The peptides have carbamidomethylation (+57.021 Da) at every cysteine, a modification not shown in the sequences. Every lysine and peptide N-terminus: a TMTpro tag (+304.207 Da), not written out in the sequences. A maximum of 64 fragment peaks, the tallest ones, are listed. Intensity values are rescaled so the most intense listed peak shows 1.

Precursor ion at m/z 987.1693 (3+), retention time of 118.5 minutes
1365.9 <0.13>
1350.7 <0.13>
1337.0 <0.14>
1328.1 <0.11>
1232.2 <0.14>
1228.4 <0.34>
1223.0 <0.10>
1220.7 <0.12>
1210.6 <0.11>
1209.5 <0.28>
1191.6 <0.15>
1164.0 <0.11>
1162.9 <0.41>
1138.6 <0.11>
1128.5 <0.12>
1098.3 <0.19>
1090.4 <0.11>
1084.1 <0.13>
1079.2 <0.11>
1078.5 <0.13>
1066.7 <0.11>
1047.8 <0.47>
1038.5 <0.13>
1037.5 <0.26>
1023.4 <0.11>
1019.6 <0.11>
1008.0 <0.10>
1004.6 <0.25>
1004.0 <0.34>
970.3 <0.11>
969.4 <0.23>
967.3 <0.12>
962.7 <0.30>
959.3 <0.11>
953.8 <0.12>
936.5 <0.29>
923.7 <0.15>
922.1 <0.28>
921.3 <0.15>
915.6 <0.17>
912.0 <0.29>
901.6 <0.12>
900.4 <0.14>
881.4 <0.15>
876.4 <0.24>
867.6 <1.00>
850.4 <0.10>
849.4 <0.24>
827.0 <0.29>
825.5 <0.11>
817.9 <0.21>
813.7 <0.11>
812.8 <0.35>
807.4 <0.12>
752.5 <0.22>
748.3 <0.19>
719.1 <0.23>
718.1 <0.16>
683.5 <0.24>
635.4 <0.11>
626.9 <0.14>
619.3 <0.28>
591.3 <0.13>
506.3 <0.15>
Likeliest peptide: NIATYEEQLVALFGTNM(+15.99)DIVEPTA, probability 60%; else anything else, probability 40%
Annotation: 825.5 b12++, 849.4 b5-H2O, 850.4 b5-H2O isotope, 867.6 b5, 1337.0 b21++

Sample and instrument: Species of origin: Homo sapiens. Sample details: material: retina (macular punch inferior to fovea); mixed in multiplex: post-mortem interval 12 h and 18 h, 7 donors; fraction: high pH fraction 28% acetonitrile. The proteins underwent trypsin digestion. Acquired on Orbitrap Eclipse with CID. MS2 resolution: low (0.5 m/z tolerance).